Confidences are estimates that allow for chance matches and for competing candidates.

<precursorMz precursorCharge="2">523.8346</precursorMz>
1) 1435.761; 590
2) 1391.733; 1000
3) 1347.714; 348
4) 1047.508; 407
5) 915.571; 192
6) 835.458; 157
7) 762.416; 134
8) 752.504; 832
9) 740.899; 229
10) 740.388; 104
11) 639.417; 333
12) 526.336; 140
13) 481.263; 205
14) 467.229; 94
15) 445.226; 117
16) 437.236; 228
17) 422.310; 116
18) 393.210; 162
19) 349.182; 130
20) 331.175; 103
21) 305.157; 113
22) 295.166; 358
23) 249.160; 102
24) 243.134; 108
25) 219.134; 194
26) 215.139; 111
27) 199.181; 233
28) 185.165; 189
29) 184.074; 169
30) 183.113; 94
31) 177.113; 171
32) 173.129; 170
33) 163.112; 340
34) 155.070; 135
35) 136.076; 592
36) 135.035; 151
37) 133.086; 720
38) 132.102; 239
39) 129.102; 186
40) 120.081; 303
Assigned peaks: b7 = 752.504; Imm-Y = 136.076; y2 = 295.166; b6 = 639.417; y1 = 132.102; b8 = 915.571; b5 = 526.336
Proposed sequence: KLGQVLIYL
Assignment confidence: 0.98
Modifications: none | Elemental formula: C51H87N11O12 | Calculated mass: 1045.6536 Da | Matched intensity: 26% | Bond coverage: 4 of 8 | Protein match: N-acetylgalactosaminyltransferase 7 (GALNT7, Q86SF2) | Position in protein: 292-300 | Organism: Homo sapiens | Residues whose order the peaks leave open: K1-V5

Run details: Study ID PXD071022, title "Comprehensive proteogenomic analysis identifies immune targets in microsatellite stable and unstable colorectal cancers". Sample origin: Homo sapiens. Conditions of this sample: material: primary tumor tissue (colon); clinical group: colorectal adenocarcinoma; extract: HLA class I peptides (W6/32 immunoprecipitation). The peptides were analyzed without enzymatic digestion. Acquisition instrument: Orbitrap Ascend.